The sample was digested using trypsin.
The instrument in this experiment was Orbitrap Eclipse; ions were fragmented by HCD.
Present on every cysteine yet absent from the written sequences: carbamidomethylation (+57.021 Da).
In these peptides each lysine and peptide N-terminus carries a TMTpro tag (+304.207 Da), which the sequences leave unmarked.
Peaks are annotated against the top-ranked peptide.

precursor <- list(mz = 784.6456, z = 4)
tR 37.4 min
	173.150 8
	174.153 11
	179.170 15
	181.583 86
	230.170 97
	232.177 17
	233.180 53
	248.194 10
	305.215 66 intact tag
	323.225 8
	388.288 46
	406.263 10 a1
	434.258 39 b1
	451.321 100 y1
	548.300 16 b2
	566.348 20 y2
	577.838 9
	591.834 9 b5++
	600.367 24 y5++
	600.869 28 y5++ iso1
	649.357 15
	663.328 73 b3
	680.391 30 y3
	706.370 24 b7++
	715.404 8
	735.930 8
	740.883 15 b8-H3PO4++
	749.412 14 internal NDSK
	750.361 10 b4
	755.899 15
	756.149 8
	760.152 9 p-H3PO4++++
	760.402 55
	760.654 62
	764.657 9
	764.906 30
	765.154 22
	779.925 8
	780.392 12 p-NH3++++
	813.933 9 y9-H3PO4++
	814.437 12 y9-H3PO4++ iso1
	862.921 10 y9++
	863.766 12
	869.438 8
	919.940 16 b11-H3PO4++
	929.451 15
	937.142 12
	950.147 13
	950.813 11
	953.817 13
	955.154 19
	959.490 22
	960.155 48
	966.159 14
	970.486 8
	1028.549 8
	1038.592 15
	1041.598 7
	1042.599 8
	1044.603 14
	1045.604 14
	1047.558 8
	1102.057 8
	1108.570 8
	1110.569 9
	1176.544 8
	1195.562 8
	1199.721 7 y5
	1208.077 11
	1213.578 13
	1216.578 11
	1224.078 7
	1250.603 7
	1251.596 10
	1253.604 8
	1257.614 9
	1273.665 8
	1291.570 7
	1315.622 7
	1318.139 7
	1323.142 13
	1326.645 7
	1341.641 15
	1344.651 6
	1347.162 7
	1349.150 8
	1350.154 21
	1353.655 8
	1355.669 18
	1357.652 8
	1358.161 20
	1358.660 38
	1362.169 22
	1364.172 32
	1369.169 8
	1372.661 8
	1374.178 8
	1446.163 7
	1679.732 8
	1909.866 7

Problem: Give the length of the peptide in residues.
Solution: 16 residues in total.

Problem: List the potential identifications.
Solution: ENDSKNDS[+79.9663]ENDSKNDK, 0.99

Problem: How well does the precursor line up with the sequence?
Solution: +0.7 ppm, based on a calculated m/z of 784.6451.

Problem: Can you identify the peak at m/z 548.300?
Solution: For m/z 548.300, the assignment is b2: the first 2 residues (EN), charge 1+.

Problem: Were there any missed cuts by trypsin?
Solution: Total missed: 2 (after K5 and K13).